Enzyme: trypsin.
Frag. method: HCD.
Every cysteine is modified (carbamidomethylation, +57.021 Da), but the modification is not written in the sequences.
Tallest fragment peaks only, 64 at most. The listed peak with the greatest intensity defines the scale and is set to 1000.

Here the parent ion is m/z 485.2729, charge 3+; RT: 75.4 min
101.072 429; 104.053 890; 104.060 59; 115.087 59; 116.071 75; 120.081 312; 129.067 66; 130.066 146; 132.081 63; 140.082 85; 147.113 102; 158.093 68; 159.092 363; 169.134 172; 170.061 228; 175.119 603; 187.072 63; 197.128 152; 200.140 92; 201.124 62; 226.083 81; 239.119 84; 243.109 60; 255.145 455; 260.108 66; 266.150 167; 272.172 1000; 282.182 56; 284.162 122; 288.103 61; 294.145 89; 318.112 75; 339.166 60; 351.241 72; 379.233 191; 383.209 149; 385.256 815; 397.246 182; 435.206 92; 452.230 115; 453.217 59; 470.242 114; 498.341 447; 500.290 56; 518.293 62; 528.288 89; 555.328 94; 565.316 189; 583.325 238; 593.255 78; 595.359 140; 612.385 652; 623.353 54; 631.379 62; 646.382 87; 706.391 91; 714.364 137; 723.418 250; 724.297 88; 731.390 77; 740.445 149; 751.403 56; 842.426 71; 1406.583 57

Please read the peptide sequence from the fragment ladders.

For precursor m/z 485.2729 and charge 3+: neutral mass 1452.797 Da.

Series: y; read from: C-terminus; start: water plus a proton (19.018):
y1 175.119: +156.101 = R
y2 272.172: +97.053 = P
y3 385.256: +113.084 = L/I
y4 498.341: +113.085 = L/I
y5 612.385: +114.044 = N
y6 740.445: +128.060 = Q
Mass difference, last y ion to MH+: 713.36 = an open gap

b ladder (N-terminus first), start = proton (1.007):
b? 383.209: +382.202 = an open gap
b? 470.242: +87.033 = S
b? 583.325: +113.083 = L/I
b? 714.364: +131.039 = M
b? 842.426: +128.062 = Q

So far the sequence reads {382.202}SLMQNLLPR, with masses in place of the unread parts. Mass does not tell L from I, so L stands for either.

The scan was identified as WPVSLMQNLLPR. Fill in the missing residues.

382.202 = WPV (calculated 382.200)
The peptide's calculated mass is 1452.791 Da.

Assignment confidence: confident, 98%
Annotation:
272.172 → y2
104.053 → immonium M
385.256 → y3
612.385 → y5
175.119 → y1
255.145 → y2-NH3
498.341 → y4
101.072 → immonium Q
159.092 → immonium W
723.418 → y6-NH3
583.325 → b5
565.316 → b5-H2O
397.246 → int(PVSL)
169.134 → int(PV-CO)
266.150 → int(PVS-H2O)
197.128 → int(PV)
740.445 → y6
383.209 → b3
595.359 → y5-NH3
714.364 → b6
284.162 → int(PVS)
452.230 → b4-H2O
470.242 → b4
555.328 → a5
528.288 → int(PVSLM)
842.426 → b7
158.093 → y1-NH3
260.108 → int(MQ)
201.124 → int(SL)
243.109 → int(QN)